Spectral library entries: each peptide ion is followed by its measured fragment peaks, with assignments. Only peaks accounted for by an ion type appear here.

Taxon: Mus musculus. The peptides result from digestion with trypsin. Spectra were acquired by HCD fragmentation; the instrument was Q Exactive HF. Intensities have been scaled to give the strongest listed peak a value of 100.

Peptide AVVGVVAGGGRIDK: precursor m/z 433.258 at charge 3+
(129.1025, 49%) (y1-H2O)
(130.0863, 21%) (y1-NH3)
(143.1181, 100%) (a2)
(147.1129, 31%) (y1)
(171.1129, 56%) (b2)
(256.1655, 31%) (int. VVG)
(257.1610, 9%) (y4-H2O++)
(327.2038, 10%) (b4)
(387.2173, 14%) (y8++)
(436.7474, 23%) (y9++)
(514.7977, 8%) (y11++)
(564.3363, 8%) (y12++)
(702.3907, 47%) (y7)
(773.4282, 58%) (y8)
(872.4938, 22%) (y9)
Estimated probability: 99%

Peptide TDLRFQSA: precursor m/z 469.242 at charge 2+
(101.0714, 25%) (imm. Q)
(112.0875, 8%) (imm. R-NH3)
(120.0811, 67%) (imm. F)
(159.0769, 14%) (y2-H2O)
(177.0871, 77%) (y2)
(189.0872, 56%) (a2)
(199.0719, 10%) (b2-H2O)
(217.0819, 64%) (b2)
(270.1932, 11%) (int. LR)
(287.1356, 6%) (y3-H2O)
(372.1979, 6%) (b6-H2O++)
(486.2679, 27%) (b4)
(545.3203, 30%) (int. LRFQ)
(591.2892, 12%) (y5-NH3)
(608.3150, 29%) (y5)
(615.3289, 11%) (b5-H2O)
(633.3387, 22%) (b5)
(703.3923, 13%) (y6-H2O)
(704.3760, 36%) (y6-NH3)
(721.4009, 100%) (y6)
(733.3997, 22%) (a6)
(761.3964, 44%) (b6)
(819.4022, 21%) (y7-NH3)
(836.4289, 41%) (y7)
Estimated probability: 99%